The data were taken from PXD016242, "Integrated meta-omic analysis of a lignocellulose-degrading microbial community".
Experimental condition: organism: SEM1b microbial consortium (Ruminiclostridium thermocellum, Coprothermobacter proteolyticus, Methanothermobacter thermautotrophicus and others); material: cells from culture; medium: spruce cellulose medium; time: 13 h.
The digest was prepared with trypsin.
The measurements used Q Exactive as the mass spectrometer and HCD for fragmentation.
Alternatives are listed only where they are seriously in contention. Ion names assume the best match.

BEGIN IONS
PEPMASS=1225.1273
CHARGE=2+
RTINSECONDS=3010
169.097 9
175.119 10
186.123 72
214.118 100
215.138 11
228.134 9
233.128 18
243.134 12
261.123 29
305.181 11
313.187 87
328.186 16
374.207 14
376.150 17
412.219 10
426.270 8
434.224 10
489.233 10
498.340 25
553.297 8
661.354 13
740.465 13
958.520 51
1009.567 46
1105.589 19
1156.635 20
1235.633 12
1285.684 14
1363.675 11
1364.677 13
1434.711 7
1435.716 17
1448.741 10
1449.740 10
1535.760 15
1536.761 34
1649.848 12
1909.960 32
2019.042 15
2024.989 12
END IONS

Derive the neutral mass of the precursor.
2448.240 Da, calculated as (m/z − 1.00728) × 2.

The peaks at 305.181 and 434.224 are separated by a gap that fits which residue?
The gap comes to 129.043. The residue that fits is glutamate (E), residue mass 129.043.

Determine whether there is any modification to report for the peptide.
No, there is none to report.

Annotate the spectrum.
y3+ = 305.181, y4+ = 434.224, y6+ = 661.354, y9+ = 958.520, y10+ = 1105.589, y12+ = 1363.675, y13+ = 1434.711, y14+ = 1535.760, b2+ = 214.118, b3+ = 313.187, b4+ = 426.270, a2+ = 186.123, int IT = 215.138, int LN = 228.134, int PY-CO = 233.128, int IE = 243.134, int PY = 261.123, int VID = 328.186, int PYI = 374.207, int DPY = 376.150, int PSLN = 412.219, int IDPY = 489.233, y12+ M+1 = 1364.677

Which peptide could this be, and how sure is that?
{"NVVIDPYITAEEFPSLNIESAK": "99%"}

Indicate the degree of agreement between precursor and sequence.
m/z (calc) = 1225.1285; error = -1.0 ppm.

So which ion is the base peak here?
The ion b2+ gives the peak at m/z 214.118; it corresponds to the first 2 residues (NV), charge 1+.

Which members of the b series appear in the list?
b2, b3 and b4.